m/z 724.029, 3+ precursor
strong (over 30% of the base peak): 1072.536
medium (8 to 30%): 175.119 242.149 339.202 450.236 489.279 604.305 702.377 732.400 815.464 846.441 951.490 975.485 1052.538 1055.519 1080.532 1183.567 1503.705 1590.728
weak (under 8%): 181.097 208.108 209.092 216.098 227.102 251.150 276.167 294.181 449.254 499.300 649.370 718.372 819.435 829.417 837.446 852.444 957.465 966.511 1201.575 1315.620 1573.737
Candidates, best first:
  QPIQISSTNEPENKDNVTR | 99%
Mods: none | Calculated monoisotopic mass: 2169.0662 Da | Share of listed intensity explained: 82% | Backbone bonds with an ion: 13 of 18 | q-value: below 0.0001 | Neutral mass: 2169.065 Da | Residues whose order the peaks leave open: Q1-I3, Q4-I5, S7-T8, N16-V17
Identified fragments:
175.119 → y_1
208.108 → b_2-H2O
209.092 → b_2-NH3
216.098 → int(TN)
227.102 → int(EP)
242.149 → int(IQ)
276.167 → y_2
339.202 → b_3
449.254 → b_4-H2O
450.236 → b_4-NH3
489.279 → y_4
604.305 → y_5
649.370 → b_6-H2O
732.400 → y_6
829.417 → y_7-NH3
837.446 → b_8-H2O
846.441 → y_7
951.490 → b_9-H2O
957.465 → y_8-H2O
975.485 → y_8
1055.519 → y_9-NH3
1072.536 → y_9
1080.532 → b_10-H2O
1183.567 → y_10-H2O
1201.575 → y_10
1315.620 → y_11
1503.705 → y_13
1590.728 → y_14

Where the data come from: Organism(s): Schistosoma mansoni. The sample: material: male head; time: adult, 45 days after mouse infection; sex: male. Digestion enzyme: trypsin.